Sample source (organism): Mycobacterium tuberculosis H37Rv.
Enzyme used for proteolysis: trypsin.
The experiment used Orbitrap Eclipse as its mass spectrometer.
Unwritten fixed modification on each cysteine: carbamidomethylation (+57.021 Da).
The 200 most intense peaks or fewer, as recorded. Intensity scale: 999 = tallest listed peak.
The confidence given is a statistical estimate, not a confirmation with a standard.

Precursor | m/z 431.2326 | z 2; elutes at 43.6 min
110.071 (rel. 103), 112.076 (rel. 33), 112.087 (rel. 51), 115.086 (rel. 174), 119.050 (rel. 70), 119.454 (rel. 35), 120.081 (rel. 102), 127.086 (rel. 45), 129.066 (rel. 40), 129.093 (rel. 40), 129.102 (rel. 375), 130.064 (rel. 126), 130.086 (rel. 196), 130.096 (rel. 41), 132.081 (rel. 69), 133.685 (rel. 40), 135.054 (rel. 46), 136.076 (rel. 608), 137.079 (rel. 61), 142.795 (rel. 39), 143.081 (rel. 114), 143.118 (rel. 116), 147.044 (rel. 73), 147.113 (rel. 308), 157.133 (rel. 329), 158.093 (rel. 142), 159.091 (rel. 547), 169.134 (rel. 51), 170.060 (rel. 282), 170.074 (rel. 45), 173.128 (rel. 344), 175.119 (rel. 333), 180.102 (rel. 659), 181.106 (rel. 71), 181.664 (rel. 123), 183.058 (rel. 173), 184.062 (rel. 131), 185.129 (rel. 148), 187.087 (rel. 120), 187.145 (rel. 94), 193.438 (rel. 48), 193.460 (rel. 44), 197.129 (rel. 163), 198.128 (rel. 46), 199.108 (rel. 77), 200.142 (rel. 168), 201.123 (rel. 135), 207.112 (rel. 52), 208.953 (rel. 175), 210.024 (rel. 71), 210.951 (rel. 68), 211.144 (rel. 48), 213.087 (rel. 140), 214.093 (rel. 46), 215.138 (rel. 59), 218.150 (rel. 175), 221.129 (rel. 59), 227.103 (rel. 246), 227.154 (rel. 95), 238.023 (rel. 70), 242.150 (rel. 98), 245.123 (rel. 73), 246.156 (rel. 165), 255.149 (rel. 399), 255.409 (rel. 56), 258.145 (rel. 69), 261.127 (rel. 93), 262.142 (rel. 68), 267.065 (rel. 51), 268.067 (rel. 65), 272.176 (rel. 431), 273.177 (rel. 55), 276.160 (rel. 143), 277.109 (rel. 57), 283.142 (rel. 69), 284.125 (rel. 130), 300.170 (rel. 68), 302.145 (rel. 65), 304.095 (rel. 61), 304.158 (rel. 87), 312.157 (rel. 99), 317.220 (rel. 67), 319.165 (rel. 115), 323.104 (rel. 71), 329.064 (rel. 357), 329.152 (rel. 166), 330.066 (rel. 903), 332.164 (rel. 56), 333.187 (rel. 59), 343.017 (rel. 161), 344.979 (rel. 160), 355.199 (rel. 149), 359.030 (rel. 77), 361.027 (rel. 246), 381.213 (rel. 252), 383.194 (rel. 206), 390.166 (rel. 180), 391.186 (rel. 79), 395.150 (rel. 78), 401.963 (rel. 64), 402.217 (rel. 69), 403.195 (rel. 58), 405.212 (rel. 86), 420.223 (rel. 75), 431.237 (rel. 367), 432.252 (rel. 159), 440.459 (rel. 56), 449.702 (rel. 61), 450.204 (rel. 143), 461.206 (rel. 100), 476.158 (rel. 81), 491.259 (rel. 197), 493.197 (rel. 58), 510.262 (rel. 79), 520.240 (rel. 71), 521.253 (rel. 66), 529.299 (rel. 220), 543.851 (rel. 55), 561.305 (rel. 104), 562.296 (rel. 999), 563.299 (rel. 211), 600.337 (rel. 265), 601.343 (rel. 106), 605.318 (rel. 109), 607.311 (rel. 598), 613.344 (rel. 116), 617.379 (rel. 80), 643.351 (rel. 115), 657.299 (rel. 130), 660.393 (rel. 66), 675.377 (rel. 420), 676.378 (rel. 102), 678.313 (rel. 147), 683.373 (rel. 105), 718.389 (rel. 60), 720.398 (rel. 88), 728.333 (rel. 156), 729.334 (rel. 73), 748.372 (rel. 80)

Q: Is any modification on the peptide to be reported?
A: Negative.

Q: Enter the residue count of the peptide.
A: Length: 8 residues.

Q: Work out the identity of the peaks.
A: 175.119 (y1 +R), 420.223 (y4 +TGS), 491.259 (y5 +A), 562.296 (y6 +A), 675.377 (y7 +L), 300.170 (b2 +WL), 158.093 (y1-NH3), 245.123 (y2-NH3), 302.145 (y3-NH3), 402.217 (y4-H2O), 403.195 (y4-NH3), 272.176 (a2), 112.087 (Imm-R-NH3), 159.091 (Imm-W), 273.177 (a2 13C), 563.299 (y6 13C), 676.378 (y7 13C)

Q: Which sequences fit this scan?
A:
#1 WLAATGSR [secure]
Probable second peptide in the scan: YGGVWAHDETR, charge 3, m/z 430.87; its peaks: 405.212 (y3), 520.240 (y4), 657.299 (y5), 728.333 (y6)